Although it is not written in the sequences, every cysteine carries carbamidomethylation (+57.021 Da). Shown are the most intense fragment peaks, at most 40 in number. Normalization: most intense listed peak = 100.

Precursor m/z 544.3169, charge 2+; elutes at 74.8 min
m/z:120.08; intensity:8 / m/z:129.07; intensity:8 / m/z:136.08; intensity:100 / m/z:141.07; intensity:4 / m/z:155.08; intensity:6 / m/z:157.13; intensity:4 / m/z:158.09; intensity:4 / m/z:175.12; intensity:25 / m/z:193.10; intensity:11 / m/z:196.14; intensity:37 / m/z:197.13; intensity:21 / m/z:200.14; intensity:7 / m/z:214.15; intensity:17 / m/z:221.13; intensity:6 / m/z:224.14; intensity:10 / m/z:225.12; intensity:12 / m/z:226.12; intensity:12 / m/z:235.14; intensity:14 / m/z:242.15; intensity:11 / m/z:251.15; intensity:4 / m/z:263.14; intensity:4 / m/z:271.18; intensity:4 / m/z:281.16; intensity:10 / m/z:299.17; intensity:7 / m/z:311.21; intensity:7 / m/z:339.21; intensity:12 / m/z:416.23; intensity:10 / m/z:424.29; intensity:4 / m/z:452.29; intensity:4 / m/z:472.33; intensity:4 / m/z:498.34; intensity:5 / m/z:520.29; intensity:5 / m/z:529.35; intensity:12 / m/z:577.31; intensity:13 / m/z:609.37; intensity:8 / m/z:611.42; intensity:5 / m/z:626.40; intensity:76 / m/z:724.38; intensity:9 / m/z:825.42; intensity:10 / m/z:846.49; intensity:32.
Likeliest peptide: QLGYPGALLR
Posterior probability: 0.99
PTMs: none | Elemental formula: C50H82N14O13 | Calculated monoisotopic mass: 1086.6186 Da | Bonds covered: 6 of 9 | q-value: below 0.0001 | Measured neutral mass: 1086.619 Da | Order not shown by the fragments: Q1-L2, A7-L9
Peak annotations:
  129.07 GA internal
  136.08 immonium Y
  155.08 PG internal
  158.09 y1-NH3
  175.12 y1
  214.15 a2
  224.14 b2-H2O
  225.12 b2-NH3
  226.12 PGA internal
  242.15 b2
  271.18 a3
  281.16 b3-H2O
  299.17 b3
  339.21 PGAL internal
  452.29 PGALL internal
  472.33 y4
  529.35 y5
  609.37 y6-NH3
  626.40 y6
  846.49 y8

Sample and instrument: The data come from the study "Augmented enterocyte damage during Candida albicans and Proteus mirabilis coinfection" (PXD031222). Organisms in this study: Candida albicans and Proteus mirabilis HI4320. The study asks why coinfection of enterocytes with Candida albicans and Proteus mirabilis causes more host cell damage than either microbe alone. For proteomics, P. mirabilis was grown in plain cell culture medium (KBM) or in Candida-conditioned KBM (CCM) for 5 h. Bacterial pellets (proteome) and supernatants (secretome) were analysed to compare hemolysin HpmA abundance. The sample: strain: HI4320; medium: KBM cell culture medium; treatment: none (unconditioned medium); time: 5 h. Enzyme used for proteolysis: trypsin. MS/MS acquired on Q Exactive HF.